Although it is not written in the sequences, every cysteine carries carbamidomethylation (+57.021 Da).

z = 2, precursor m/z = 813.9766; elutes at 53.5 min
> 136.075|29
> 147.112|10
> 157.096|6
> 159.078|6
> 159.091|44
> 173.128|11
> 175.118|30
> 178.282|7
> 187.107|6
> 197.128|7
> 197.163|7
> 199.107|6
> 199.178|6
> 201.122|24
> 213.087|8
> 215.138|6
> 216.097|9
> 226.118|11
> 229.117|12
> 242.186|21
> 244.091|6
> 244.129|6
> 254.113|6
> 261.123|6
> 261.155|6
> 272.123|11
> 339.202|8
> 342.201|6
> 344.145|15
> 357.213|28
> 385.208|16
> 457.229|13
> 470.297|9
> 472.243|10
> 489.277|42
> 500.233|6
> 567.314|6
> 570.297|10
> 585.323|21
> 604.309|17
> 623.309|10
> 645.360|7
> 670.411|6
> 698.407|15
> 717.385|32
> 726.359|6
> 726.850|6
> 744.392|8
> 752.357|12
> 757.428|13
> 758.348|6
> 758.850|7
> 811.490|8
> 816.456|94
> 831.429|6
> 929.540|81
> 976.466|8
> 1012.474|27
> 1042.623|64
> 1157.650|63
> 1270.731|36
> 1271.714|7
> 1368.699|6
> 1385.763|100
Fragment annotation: y1 at 175.118, y4 at 489.277, y5 at 604.309, y6 at 717.385, y7 at 816.456, y8 at 929.540, y9 at 1042.623, y10 at 1157.650, y11 at 1270.731, y12 at 1385.763, y13^2 at 757.428, b2 at 242.186, b3 at 357.213, b4 at 470.297, b5 at 585.323, b6 at 698.407, b7 at 811.490, b3-18 at 339.202, b5-18 at 567.314, a6 at 670.411, int SL-28 at 173.128, int SL at 201.122, int DL at 229.117, int KD at 244.129, int LDL at 342.201, int DLD at 344.145, int DLDL at 457.229, int KDLD at 472.243
Best candidate: LKDLDLIVLDNSLR 99%
Modified residues: none
Formula: C72H127N19O23
Monoisotopic mass: 1625.9352 Da
Error: +2.1 ppm
Neutral mass: 1625.939 Da

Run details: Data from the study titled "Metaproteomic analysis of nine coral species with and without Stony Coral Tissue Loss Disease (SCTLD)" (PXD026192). Sample conditions: organism: Meandrina meandrites; material: coral nubbin (tissue with skeleton). The protease used was trypsin. Spectrometer: Orbitrap Fusion Lumos.